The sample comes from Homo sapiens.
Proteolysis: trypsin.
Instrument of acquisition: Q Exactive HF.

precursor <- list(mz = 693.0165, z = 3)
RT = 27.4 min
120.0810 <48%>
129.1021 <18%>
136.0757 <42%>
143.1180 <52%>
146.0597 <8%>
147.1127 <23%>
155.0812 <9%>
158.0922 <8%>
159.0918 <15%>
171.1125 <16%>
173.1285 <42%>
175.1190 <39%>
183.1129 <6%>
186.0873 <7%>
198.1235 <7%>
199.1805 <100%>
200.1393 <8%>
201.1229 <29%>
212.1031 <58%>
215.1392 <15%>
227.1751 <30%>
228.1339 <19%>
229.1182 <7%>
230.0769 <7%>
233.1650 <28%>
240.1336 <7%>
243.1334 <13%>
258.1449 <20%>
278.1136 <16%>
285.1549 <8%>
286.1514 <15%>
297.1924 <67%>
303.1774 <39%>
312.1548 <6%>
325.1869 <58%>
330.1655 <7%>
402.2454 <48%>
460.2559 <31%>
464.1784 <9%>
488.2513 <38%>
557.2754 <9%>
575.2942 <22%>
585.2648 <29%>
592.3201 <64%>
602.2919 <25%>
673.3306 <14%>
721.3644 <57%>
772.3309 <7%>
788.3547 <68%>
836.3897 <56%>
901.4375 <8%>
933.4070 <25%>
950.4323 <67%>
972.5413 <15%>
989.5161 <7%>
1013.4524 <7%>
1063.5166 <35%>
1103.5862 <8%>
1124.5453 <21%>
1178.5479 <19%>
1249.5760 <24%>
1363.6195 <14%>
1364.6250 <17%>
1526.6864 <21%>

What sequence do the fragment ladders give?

Precursor neutral mass is 2076.028 Da (m/z 693.0165, charge state 3+).

Beginning at water plus a proton (19.018), read the y ions from the C-terminus:
y1 175.1190: +156.1012 = R
y2 303.1774: +128.0584 = Q
y3 402.2454: +99.0680 = V
y4 592.3201: +190.0747 = W(+3.99)
y5 721.3644: +129.0443 = E
y6 836.3897: +115.0253 = D
y7 950.4323: +114.0426 = N
y8 1063.5166: +113.0843 = L/I
y9 1178.5479: +115.0313 = D
y10 1249.5760: +71.0281 = A
y11 1363.6195: +114.0435 = N
y12 1526.6864: +163.0669 = Y
Intact peptide (MH+) less the final y ion: 550.35 = an unread stretch

Partial sequence: [550.35]YNADLNDEW[Trp->Kynurenin]VQR. L = Leu or Ile.

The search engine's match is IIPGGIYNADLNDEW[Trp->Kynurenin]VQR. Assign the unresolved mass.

IIPGGI weighs 550.348, for the gap of 550.35.
Whole peptide: calculated 2076.028 Da, measured 2076.028.

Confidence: 90%
Matched peaks: 175.12 y1, 303.18 y2, 402.25 y3, 592.32 y4, 721.36 y5, 836.39 y6, 950.43 y7, 1063.52 y8, 1178.55 y9, 1249.58 y10, 1363.62 y11, 1526.69 y12, 227.18 b2, 158.09 y1-NH3, 286.15 y2-NH3, 575.29 y4-NH3, 933.41 y7-NH3, 199.18 a2, 143.12 internal GI-CO, 155.08 internal PG, 171.11 internal GI, 186.09 internal NA, 200.14 internal LN-CO, 201.12 internal DL-CO, 212.10 internal PGG, 228.13 internal LN, 229.12 internal DL, 230.08 internal ND, 278.11 internal YN, 325.19 internal IPGG, 464.18 internal YNAD, 488.25 internal PGGIY, 602.29 internal PGGIYN, 136.08 imm. Y, 159.09 imm. W, 1364.63 y11 M+1